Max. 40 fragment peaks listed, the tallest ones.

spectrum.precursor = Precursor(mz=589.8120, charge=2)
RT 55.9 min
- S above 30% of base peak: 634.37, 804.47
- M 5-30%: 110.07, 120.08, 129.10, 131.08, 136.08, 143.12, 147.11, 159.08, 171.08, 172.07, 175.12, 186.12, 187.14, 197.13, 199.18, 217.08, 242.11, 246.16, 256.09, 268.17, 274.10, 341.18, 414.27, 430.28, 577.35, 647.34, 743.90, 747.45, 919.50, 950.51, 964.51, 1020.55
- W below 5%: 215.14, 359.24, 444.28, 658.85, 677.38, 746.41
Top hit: ASTDGIGFAIAR, probability 0.99
Calculated monoisotopic mass: 1177.6091 Da; Share of listed intensity explained: 66%; Precursor neutral mass: 1177.609 Da
Interpreted peaks:
120.08,immonium F
131.08,a2
159.08,b2
175.12,y1
217.08,int TD
242.11,b3-18
246.16,y2
256.09,int TDG-18
274.10,int TDG
359.24,y3
430.28,y4
577.35,y5
634.37,y6
747.45,y7
804.47,y8
919.50,y9
1020.55,y10

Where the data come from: The sample was prepared from Homo sapiens. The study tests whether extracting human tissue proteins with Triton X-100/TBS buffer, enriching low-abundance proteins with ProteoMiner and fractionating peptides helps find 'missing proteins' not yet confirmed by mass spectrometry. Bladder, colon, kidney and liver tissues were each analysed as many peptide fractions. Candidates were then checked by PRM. Recorded for this sample: material: kidney tissue; method: LC-MS/MS, Q Exactive HF. Ion dissociation was performed by HCD.